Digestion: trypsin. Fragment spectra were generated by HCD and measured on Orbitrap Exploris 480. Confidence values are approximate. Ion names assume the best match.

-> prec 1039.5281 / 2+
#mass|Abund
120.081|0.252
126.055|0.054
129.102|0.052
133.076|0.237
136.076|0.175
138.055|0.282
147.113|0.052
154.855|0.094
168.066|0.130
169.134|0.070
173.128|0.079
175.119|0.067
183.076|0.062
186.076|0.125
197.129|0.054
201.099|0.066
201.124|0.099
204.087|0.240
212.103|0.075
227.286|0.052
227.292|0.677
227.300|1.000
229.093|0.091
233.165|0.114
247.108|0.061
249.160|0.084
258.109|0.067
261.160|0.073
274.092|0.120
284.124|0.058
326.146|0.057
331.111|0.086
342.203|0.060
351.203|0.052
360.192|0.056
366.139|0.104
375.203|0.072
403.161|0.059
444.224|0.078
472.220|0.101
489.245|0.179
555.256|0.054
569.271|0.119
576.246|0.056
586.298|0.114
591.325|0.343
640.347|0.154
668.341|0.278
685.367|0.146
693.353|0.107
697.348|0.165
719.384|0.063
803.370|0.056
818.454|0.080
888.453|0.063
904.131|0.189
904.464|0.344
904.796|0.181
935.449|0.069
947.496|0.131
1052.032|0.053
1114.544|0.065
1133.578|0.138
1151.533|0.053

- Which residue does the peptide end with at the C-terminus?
  Residue: arginine (R).

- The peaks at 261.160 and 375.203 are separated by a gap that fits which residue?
  Observed difference: 114.043. Matching residue: asparagine (N). Residue mass: 114.043.

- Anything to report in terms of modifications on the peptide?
  Modifications to report: none.

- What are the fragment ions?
  immonium F (120.081), immonium Y (136.076), y1 (175.119), a2 (233.165), b2 (261.160), internal-NNP (326.146), internal-VPY (360.192), b3 (375.203), b4-NH3 (472.220), b4 (489.245), b5-NH3 (569.271), internal-PYWE (576.246), b5 (586.298), y5 (591.325), b6-NH3 (668.341), b6 (685.367), y11(2+) (697.348), y6 (719.384), internal-PYWEVQ (803.370), y7 (818.454), y8 (947.496), b9-NH3 (1114.544), y9 (1133.578)

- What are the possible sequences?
  1) LFNNPVPYWEVQPATFR (confidence 99%)

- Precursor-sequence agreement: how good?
  Compared with the calculated m/z (1039.5283), the error amounts to -0.2 ppm.

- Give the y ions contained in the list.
  y1, y5, y6, y7, y8, y9 and y11.

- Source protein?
  Biglycan (BGN, P21810), residues 337 to 353.